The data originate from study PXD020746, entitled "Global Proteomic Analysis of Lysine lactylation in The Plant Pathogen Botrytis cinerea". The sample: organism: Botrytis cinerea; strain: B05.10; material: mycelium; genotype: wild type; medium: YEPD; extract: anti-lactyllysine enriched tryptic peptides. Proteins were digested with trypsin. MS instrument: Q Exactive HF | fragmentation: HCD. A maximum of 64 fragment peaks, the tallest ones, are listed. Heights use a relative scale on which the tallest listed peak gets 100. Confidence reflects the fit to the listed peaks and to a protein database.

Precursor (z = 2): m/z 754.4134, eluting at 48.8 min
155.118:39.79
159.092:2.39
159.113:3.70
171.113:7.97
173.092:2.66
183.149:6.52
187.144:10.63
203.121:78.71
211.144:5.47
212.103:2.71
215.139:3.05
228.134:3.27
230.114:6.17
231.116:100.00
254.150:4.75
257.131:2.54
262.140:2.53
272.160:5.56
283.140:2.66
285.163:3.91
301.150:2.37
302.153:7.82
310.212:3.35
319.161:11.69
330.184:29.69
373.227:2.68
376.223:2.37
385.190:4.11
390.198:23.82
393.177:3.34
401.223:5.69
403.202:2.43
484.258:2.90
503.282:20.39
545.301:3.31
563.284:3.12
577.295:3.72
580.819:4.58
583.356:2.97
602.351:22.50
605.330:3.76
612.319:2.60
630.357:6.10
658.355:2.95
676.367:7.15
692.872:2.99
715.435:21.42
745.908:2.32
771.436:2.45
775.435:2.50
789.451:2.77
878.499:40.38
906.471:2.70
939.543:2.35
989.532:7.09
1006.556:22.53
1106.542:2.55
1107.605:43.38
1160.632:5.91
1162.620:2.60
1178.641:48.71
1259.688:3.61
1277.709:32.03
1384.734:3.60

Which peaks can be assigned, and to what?
171.113 -> internal-VA, 173.092 -> internal-AT, 203.121 -> a2, 212.103 -> internal-TQ-H2O, 230.114 -> internal-TQ, 231.116 -> b2, 254.150 -> internal-VAT-H2O, 262.140 -> y2, 272.160 -> internal-VAT, 301.150 -> y3-H2O, 302.153 -> internal-MVA, 319.161 -> y3, 330.184 -> b3, 373.227 -> a4, 376.223 -> internal-YIV, 390.198 -> y4, 393.177 -> internal-TQY, 401.223 -> b4, 403.202 -> internal-MVAT, 484.258 -> b5-H2O, 503.282 -> y5, 545.301 -> y10-H2O^2, 580.819 -> y11-H2O^2, 602.351 -> y6, 612.319 -> b6-H2O, 630.357 -> y12-H2O^2, 715.435 -> y7, 878.499 -> y8, 906.471 -> b8, 989.532 -> y9-NH3, 1006.556 -> y9, 1107.605 -> y10, 1160.632 -> y11-H2O, 1178.641 -> y11, 1259.688 -> y12-H2O, 1277.709 -> y12

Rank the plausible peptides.
VMVATQYIVIAGDK
Assignment confidence: 99%

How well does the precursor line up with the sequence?
+0.4 ppm, based on a calculated m/z of 754.4131.

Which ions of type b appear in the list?
b2, b3, b4 and b8.